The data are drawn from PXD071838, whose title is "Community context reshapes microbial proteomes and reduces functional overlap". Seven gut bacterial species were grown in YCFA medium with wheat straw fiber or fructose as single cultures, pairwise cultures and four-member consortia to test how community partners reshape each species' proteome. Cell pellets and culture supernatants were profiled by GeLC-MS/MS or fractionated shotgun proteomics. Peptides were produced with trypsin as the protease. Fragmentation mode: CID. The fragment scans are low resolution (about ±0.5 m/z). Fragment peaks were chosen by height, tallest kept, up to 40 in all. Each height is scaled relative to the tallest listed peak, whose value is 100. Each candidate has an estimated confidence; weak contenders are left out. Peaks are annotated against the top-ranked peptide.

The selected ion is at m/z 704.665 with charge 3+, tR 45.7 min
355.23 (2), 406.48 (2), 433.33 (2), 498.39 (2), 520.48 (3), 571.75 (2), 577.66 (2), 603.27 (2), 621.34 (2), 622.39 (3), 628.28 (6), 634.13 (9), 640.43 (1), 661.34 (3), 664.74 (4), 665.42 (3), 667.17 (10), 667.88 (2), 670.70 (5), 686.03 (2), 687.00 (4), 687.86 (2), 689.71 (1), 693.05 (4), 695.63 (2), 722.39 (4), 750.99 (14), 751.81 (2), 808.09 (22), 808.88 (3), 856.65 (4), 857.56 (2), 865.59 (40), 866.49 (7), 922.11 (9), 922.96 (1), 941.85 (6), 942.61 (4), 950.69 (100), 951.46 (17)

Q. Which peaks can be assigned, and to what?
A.
* 520.48 = y9(2+)
* 664.74 = y12(2+) +SSD
* 722.39 = y13(2+) +D
* 750.99 = y14(2+) +G
* 808.09 = y15(2+) +N
* 865.59 = y16(2+) +D
* 922.11 = y17(2+) +L
* 950.69 = y18(2+) +G
* 634.13 = y18(3+)
* 667.17 = y19(3+) +V
* 686.03 = b14-H2O(2+)
* 355.23 = a4

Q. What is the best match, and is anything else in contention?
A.
* LVGLDNGDSSDLDSYKGNSR	very strong

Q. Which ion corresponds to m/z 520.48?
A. Peak at m/z 520.48, assigned y9(2+): the last 9 residues (LDSYKGNSR), charge 2+.

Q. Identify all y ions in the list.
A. y9, y12, y13, y14, y15, y16, y17, y18 and y19.

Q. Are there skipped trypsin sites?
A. 1 missed, following K16.